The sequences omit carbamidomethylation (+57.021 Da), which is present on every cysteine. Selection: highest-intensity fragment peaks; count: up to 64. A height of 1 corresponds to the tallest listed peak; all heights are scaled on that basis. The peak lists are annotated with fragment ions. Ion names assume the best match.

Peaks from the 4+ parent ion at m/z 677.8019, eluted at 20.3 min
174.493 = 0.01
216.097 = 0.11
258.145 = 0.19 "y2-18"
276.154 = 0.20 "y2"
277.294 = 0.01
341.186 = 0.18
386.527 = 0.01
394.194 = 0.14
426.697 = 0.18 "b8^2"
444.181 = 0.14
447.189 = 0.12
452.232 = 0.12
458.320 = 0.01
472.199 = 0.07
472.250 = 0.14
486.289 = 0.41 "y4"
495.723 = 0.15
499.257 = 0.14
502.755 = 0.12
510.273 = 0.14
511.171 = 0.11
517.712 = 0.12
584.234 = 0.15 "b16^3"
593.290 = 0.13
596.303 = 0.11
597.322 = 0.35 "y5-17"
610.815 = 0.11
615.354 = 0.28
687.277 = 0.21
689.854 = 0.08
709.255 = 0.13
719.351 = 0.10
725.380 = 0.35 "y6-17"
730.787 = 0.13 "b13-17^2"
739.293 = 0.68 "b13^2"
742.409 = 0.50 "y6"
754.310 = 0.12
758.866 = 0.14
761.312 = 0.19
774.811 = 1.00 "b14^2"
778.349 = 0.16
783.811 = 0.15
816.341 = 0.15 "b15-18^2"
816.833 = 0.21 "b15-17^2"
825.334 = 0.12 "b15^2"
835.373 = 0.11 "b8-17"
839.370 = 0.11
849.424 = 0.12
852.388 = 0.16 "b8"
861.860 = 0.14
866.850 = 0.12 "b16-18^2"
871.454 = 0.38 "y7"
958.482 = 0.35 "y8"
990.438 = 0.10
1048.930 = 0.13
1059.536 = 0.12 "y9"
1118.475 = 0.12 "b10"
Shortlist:
- KGHDADVEHEEDDATTSEQQPIEK (fairly high, 90%)
Modified residues: none; Elemental formula: C110H170N32O48; Precursor error: -2.2 ppm; Matched intensity: 58%; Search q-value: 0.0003; Neutral mass: 2707.178 Da

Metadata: The sample comes from Arabidopsis thaliana. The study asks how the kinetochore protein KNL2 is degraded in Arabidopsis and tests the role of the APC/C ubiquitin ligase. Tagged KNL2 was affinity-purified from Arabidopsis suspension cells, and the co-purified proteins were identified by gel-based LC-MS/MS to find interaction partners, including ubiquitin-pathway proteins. Experimental condition: extract: IgG bead affinity purification, in-gel tryptic digest. Digested with trypsin. The peptides were measured on maXis.